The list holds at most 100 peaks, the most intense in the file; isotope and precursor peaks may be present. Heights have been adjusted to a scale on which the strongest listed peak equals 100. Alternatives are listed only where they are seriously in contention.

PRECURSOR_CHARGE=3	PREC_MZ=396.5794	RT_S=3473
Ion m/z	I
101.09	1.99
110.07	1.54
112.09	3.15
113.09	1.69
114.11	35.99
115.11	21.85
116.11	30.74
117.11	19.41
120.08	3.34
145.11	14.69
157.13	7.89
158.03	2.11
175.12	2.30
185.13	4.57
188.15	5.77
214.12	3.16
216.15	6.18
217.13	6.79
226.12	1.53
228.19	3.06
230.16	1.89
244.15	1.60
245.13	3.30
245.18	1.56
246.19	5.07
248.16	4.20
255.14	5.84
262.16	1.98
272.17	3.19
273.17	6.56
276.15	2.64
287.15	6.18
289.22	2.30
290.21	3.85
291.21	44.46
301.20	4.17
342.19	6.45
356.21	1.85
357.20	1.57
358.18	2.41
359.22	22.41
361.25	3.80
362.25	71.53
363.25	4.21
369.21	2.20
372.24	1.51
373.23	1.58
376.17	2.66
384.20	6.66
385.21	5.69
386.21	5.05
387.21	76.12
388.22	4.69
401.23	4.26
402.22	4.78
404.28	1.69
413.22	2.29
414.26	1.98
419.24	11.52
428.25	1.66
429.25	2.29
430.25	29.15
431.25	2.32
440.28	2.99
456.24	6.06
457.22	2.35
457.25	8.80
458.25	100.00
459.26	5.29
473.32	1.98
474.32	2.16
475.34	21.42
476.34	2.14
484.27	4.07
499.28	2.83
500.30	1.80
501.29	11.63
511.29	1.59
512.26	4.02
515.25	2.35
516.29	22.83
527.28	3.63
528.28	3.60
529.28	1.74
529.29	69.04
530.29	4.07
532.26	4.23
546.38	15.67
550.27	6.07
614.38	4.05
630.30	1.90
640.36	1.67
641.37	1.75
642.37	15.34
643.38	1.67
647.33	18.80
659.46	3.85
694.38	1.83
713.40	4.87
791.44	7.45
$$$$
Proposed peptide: [iTRAQ4plex]-AGNAALALAK[iTRAQ4plex] (confidence 0.99)
Modified residues: an iTRAQ 4-plex tag on the N-terminus and an iTRAQ 4-plex tag on K10 | Molecular formula: C47[13C]6H94N14[15N]2O14 | Monoisotopic mass: 1186.7277 Da | Precursor mass error: -9.6 ppm | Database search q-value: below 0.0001 | Precursor neutral mass: 1186.716 Da | Residues the ladder does not order: none
Interpreted peaks: 114.11 is reporter ion, 115.11 is reporter ion, 116.11 is reporter ion, 117.11 is reporter ion, 145.11 is whole tag, 185.13 is internal AL, 188.15 is a1, 216.15 is b1, 245.18 is a2, 273.17 is b2, 291.21 is y1, 359.22 is a3, 362.25 is y2, 387.21 is b3, 430.25 is a4, 431.25 is a4 M+1, 458.25 is b4, 459.26 is b4 M+1, 475.34 is y3, 476.34 is y3 M+1, 501.29 is a5, 512.26 is b5-NH3, 529.29 is b5, 530.29 is b5 M+1, 546.38 is y4, 614.38 is a6, 642.37 is b6, 659.46 is y5, 713.40 is b7

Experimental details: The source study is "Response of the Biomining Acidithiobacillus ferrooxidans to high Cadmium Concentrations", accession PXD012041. The sample was obtained from Acidithiobacillus ferrooxidans ATCC 53993. Sample conditions: strain: ATCC 53993; material: cells; itraq mix: control (114), adapted to 100 mM CdSO4 (115), 60 min shock in 75 mM CdSO4 (116). Protein cleavage by trypsin. The instrument was TripleTOF 5600.